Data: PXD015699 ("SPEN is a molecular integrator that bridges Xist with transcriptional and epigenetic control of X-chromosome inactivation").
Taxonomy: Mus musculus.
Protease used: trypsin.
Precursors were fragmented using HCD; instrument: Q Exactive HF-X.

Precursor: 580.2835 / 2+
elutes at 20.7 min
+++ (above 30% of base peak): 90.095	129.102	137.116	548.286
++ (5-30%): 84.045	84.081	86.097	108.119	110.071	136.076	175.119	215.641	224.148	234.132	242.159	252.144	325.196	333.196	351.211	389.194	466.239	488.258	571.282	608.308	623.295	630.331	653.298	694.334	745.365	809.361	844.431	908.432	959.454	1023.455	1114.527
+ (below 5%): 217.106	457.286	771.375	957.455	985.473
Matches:
  K[Label:13C(6)15N(2)]DVDAAYM[Oxidation]SK[Label:13C(6)15N(2)] - 0.99
Modifications: a heavy SILAC label on K1, oxidation on M8 and a heavy SILAC label on K10
Elemental formula: C36[13C]12H78N8[15N]4O18S
Explained intensity: 58%
Bonds covered: 8 of 9
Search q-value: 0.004
From protein: Keratin, type II cytoskeletal 73 (Krt73, Q6NXH9)
Protein positions: 240-249
Residues the ladder does not order: S9-K10
Assigned peaks: 136.076 is imm. Y | 137.116 is y(1)-H2O | 224.148 is a(2) | 234.132 is b(2)-H2O | 242.159 is y(2) | 252.144 is b(2) | 325.196 is y(3)-CH4SO | 351.211 is b(3) | 389.194 is y(3) | 466.239 is b(4) | 488.258 is y(4)-CH4SO | 548.286 is prec-CH4SO++ | 571.282 is prec-H2O++ | 608.308 is b(6) | 623.295 is y(5) | 630.331 is y(6)-CH4SO | 694.334 is y(6) | 745.365 is y(7)-CH4SO | 771.375 is b(7) | 809.361 is y(7) | 844.431 is y(8)-CH4SO | 908.432 is y(8) | 959.454 is y(9)-CH4SO | 1023.455 is y(9)